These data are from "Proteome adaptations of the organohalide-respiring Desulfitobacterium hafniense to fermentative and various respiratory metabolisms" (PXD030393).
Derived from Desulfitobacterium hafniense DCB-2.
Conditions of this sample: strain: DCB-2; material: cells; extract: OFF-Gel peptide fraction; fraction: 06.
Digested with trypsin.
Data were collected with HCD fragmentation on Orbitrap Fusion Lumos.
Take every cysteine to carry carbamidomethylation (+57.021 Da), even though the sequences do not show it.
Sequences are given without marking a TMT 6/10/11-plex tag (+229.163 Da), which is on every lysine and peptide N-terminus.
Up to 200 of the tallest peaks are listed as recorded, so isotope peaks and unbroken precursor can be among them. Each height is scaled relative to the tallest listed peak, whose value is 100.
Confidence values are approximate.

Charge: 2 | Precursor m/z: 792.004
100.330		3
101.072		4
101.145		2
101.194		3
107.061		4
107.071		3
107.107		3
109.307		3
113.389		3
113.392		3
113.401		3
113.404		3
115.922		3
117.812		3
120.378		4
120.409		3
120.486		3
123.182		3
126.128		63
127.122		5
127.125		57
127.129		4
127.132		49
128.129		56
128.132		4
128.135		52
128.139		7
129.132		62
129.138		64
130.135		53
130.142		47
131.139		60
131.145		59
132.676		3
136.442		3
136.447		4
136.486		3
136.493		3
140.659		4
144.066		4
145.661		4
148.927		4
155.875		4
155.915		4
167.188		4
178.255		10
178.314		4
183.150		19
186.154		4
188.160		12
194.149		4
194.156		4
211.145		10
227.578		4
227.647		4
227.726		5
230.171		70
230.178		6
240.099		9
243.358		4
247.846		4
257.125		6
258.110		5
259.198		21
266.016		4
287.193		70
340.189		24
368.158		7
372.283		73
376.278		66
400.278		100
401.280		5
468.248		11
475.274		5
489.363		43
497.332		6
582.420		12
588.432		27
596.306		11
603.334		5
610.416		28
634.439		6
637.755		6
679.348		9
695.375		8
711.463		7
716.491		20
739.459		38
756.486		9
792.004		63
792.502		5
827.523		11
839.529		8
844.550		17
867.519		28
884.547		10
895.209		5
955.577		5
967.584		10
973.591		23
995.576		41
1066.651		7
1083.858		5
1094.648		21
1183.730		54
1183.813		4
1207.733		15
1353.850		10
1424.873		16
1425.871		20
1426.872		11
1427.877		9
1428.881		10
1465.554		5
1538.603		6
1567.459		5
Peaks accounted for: 400.28 b2 | 372.28 a2 | 287.19 b1 | 230.17 whole tag | 376.28 y1 | 129.14 reporter | 126.13 reporter | 792.00 precursor++ | 129.13 reporter | 131.14 reporter | 131.15 reporter | 127.13 reporter | 128.13 reporter | 1183.73 y8 | 130.14 reporter | 128.14 reporter | 127.13 reporter | 130.14 reporter | 489.36 y2 | 995.58 b7 | 739.46 b5 | 610.42 b4 | 867.52 b6 | 588.43 y3 | 340.19 internal-PIE | 973.59 y6 | 259.20 a1 | 1094.65 b8 | 716.49 y4 | 183.15 internal-LP-CO | 844.55 y5 | 1207.73 b9 | 582.42 a4 | 468.25 internal-PIEQ | 827.52 y5-NH3 | 596.31 internal-PIEQQ | 967.58 a7 | 211.15 internal-LP | 240.10 internal-EQ-H2O | 839.53 a6 | 695.38 internal-PIEQQV | 1066.65 a8 | 128.14 reporter | 711.46 a5 | 497.33 b3 | 257.13 internal-QQ | 792.50 precursor++ 13C | 955.58 y6-H2O | 401.28 b2 13C | 127.12 reporter | 258.11 internal-EQ | 128.13 reporter | 127.13 reporter | 101.07 immonium Q
Proposed sequence: GLPIEQQVIK
Match probability: 99%
Also possible: nothing close
Chemical formula: C67[13C]8H129N15[15N]2O19 | Explained intensity: 83% | Protein match: Isoleucine--tRNA ligase (ileS, B8FT35) | Location: 98-107 | Neutral mass: 1581.993 Da | Order not shown by the fragments: none